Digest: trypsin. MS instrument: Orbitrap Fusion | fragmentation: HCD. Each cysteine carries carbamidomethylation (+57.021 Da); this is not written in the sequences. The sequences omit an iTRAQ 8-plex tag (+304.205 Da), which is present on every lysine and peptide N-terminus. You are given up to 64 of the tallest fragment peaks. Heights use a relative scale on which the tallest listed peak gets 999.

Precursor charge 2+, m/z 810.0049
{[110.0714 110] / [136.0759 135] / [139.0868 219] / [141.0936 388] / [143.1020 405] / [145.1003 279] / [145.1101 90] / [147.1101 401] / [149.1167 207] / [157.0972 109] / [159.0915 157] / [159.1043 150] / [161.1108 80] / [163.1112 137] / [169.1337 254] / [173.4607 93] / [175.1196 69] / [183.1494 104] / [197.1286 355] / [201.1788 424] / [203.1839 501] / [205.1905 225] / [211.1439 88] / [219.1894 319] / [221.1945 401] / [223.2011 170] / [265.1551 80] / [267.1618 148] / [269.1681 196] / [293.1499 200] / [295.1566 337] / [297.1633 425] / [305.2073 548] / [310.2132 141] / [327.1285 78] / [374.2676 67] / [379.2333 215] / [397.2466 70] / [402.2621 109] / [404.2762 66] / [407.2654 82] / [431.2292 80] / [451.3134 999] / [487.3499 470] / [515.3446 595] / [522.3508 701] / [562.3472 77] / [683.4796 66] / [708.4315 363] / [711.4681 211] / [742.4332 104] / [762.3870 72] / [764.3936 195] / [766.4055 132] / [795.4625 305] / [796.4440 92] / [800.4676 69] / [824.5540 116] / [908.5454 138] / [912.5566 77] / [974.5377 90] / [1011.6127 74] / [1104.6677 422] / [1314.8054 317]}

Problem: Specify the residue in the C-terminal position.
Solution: Lysine [K].

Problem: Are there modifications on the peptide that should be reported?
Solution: Negative.

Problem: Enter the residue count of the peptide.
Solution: It has 9 residues.

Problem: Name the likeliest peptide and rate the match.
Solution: PLPVISWAK [0.99]

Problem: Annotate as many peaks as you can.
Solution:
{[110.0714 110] none / [136.0759 135] none / [139.0868 219] none / [141.0936 388] none / [143.1020 405] none / [145.1003 279] none / [145.1101 90] none / [147.1101 401] none / [149.1167 207] none / [157.0972 109] none / [159.0915 157] immonium W / [159.1043 150] none / [161.1108 80] none / [163.1112 137] none / [169.1337 254] none / [173.4607 93] none / [175.1196 69] none / [183.1494 104] none / [197.1286 355] none / [201.1788 424] none / [203.1839 501] none / [205.1905 225] none / [211.1439 88] none / [219.1894 319] none / [221.1945 401] none / [223.2011 170] none / [265.1551 80] none / [267.1618 148] none / [269.1681 196] none / [293.1499 200] none / [295.1566 337] none / [297.1633 425] none / [305.2073 548] none / [310.2132 141] LPV internal / [327.1285 78] none / [374.2676 67] a1 / [379.2333 215] none / [397.2466 70] none / [402.2621 109] b1 / [404.2762 66] none / [407.2654 82] none / [431.2292 80] none / [451.3134 999] y1 / [487.3499 470] a2 / [515.3446 595] b2 / [522.3508 701] y2 / [562.3472 77] none / [683.4796 66] none / [708.4315 363] y3 / [711.4681 211] b4 / [742.4332 104] none / [762.3870 72] none / [764.3936 195] none / [766.4055 132] none / [795.4625 305] y4 / [796.4440 92] none / [800.4676 69] none / [824.5540 116] b5 / [908.5454 138] y5 / [912.5566 77] none / [974.5377 90] none / [1011.6127 74] none / [1104.6677 422] y7 / [1314.8054 317] none}

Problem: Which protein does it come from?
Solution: Titin (A0A480SN35), residues 20592 to 20600; the same sequence is also encoded elsewhere (other genes: 18).

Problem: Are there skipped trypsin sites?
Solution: There are none.

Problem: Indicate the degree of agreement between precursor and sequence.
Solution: Since the calculated m/z is 810.0107, the error works out to -7.1 ppm.